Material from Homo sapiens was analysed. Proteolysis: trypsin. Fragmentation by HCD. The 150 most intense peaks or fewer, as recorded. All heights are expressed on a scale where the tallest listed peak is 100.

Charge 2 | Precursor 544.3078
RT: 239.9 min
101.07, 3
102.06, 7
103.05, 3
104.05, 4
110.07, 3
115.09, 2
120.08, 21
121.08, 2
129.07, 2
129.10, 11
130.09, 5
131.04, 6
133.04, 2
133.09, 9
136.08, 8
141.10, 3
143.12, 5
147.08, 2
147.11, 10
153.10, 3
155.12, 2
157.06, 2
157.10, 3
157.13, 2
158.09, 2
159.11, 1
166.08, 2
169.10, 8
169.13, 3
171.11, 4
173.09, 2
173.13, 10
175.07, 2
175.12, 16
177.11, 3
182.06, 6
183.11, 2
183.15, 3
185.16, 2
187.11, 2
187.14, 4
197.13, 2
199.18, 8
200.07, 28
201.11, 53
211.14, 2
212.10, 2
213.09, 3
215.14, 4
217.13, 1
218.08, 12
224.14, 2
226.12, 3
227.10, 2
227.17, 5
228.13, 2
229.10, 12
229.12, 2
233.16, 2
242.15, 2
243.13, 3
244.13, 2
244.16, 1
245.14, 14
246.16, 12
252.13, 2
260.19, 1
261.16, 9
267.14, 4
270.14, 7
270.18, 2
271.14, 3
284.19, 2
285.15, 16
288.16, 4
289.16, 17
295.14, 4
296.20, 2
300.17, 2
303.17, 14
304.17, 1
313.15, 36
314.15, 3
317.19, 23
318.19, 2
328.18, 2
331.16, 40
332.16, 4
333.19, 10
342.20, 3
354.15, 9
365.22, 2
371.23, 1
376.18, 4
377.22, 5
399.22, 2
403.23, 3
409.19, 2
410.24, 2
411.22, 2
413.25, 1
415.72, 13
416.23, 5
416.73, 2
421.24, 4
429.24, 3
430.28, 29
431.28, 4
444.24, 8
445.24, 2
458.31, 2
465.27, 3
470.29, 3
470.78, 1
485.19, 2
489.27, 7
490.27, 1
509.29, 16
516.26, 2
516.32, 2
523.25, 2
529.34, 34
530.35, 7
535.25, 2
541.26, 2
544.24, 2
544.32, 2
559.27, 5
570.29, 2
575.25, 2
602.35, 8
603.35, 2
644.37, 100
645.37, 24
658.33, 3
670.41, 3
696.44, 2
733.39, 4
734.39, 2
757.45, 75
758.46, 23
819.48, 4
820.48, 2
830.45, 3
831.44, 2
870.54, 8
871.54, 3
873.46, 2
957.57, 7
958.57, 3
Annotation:
175.12 y1+
246.16 y2+
317.19 y3+
430.28 y4+
529.34 y5+
644.37 y6+
757.45 y7+
870.54 y8+
957.57 y9+
131.04 b1+
218.08 b2+
331.16 b3+
444.24 b4+
559.27 b5+
658.33 b6+
158.09 y1-NH3+
300.17 y3-NH3+
413.25 y4-NH3+
200.07 b2-H2O+
313.15 b3-H2O+
541.26 b5-H2O+
103.05 a1+
303.17 a3+
199.18 int. LL-CO
227.17 int. LL
229.12 int. LD
284.19 int. VLA
328.18 int. LDV
399.22 int. DVLA
429.24 int. SLLD
314.15 b3-H2O+ 13C
318.19 y3+ 13C
332.16 b3+ 13C
431.28 y4+ 13C
445.24 b4+ 13C
530.35 y5+ 13C
645.37 y6+ 13C
758.46 y7+ 13C
871.54 y8+ 13C
958.57 y9+ 13C
Candidates:
1. (+43.01)-SSLLDVLAAR (99%)
Modifications: carbamylation on the N-terminus
Formula: C46H82N14O16
Monoisotopic mass: 1086.6033 Da
Share of listed intensity explained: 53%
Bond coverage: 9 of 9
Measured neutral mass: 1086.601 Da